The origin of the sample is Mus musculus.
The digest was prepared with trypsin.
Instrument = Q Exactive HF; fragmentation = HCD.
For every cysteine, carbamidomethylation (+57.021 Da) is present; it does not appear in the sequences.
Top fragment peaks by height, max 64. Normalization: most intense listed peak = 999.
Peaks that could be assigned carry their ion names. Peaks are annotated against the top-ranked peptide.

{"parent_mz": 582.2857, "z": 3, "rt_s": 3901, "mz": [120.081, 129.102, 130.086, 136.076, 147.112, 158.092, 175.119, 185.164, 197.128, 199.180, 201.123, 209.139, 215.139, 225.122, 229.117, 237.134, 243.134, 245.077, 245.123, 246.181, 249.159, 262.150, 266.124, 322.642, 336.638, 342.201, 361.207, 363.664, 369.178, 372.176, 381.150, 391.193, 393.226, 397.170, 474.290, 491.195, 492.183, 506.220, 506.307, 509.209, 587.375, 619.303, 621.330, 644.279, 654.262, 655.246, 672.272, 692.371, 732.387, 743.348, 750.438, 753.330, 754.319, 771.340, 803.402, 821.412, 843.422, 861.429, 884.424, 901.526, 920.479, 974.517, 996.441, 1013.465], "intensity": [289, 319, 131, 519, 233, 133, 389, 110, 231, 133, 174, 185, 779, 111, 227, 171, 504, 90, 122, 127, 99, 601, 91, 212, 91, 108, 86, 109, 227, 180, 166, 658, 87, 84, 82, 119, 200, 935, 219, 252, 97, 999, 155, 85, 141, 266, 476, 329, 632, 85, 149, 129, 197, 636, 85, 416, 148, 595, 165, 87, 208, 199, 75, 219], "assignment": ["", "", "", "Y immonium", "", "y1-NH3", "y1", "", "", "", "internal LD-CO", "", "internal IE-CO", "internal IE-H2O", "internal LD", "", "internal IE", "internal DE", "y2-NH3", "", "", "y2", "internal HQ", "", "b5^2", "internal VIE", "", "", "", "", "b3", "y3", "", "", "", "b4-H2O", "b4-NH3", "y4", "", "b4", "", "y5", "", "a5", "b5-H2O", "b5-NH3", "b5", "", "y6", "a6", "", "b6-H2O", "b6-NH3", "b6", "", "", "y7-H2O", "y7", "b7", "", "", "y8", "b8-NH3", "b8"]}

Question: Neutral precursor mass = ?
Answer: 1743.835 Da. Working: subtract the proton mass 1.00728 from the m/z, then multiply by 3.

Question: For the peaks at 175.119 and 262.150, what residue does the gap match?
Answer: A difference of 87.031 is observed; it matches serine (S), residue mass 87.032.

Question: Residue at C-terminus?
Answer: R, arginine.

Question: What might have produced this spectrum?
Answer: QDHQYVIEILDESR [99%]

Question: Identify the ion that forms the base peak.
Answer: m/z 619.303 is y5: the last 5 residues (LDESR), charge 1+.

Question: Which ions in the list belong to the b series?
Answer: b3, b4, b5, b6, b7 and b8.